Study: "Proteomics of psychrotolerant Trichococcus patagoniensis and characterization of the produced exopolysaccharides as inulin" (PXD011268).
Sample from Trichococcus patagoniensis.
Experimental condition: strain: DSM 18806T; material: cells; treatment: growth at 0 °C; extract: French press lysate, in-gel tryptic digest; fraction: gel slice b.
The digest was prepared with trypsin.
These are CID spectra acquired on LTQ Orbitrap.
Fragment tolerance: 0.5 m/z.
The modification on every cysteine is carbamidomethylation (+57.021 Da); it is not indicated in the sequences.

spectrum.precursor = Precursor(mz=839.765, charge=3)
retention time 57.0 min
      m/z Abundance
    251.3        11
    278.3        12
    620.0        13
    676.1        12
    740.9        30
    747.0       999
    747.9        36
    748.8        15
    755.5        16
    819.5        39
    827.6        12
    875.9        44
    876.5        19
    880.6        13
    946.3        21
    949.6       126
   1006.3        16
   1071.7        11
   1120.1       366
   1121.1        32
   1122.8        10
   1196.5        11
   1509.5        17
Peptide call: DYPDEFIQTGISAIDHLNTLVR
Confidence: 90%
Close rivals: none
Chemical formula: C112H173N29O37 | Theoretical neutral mass: 2516.2547 Da | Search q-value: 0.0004
Labelled peaks:
740.9  y20-H2O+++
747.0  y20+++
819.5  y15++
875.9  y16++
949.6  y17++
1120.1  y20++